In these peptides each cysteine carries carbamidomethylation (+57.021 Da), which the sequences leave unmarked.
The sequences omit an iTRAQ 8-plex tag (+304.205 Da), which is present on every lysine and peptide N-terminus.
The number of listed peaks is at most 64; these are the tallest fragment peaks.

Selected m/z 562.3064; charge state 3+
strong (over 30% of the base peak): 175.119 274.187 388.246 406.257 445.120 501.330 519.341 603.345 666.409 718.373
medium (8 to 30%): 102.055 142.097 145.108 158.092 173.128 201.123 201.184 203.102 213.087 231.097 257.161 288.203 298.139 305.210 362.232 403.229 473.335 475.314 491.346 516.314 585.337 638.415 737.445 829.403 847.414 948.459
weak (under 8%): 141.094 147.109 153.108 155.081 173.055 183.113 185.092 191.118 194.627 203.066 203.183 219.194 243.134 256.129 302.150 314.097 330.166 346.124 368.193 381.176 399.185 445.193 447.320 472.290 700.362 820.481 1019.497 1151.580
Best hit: TLFATEDSLEVR
Reliability: high
Competing matches: -
Modified residues: only the fixed ones
Chemical formula: C67[13C]7H121N18[15N]O25
Calculated monoisotopic mass: 1683.8986 Da
Error: -0.7 ppm
Backbone bonds with an ion: 11 of 11
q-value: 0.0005
Source protein: Unconventional myosin-Ic (Myo1c, Q63355)
Protein positions: 703-714
Order taken from the database: none
Explained peaks: 175.12 = y1+ | 274.19 = y2+ | 403.23 = y3+ | 516.31 = y4+ | 603.35 = y5+ | 718.37 = y6+ | 847.41 = y7+ | 948.46 = y8+ | 1019.50 = y9+ | 406.26 = b1+ | 519.34 = b2+ | 666.41 = b3+ | 737.45 = b4+ | 158.09 = y1-NH3+ | 257.16 = y2-NH3+ | 585.34 = y5-H2O+ | 700.36 = y6-H2O+ | 829.40 = y7-H2O+ | 501.33 = b2-H2O+ | 820.48 = b5-H2O+ | 1151.58 = b8-H2O+ | 491.35 = a2+ | 638.42 = a3+ | 173.13 = internal SL-CO | 183.11 = internal SL-H2O | 201.12 = internal SL | 203.07 = internal DS | 203.10 = internal TE-CO | 213.09 = internal TE-H2O | 231.10 = internal TE | 243.13 = internal LE | 330.17 = internal SLE | 346.12 = internal TED | 445.19 = internal EDSL | 102.06 = imm(E) | 305.21 = tag ion

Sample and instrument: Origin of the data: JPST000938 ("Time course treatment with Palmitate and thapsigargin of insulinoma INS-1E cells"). Organism(s): Rattus rattus. The sample: material: INS-1E insulinoma cells; strain: INS-1E. Peptides were generated by digestion with trypsin. Peptides were fragmented with HCD and the spectra were recorded on LTQ Orbitrap Velos.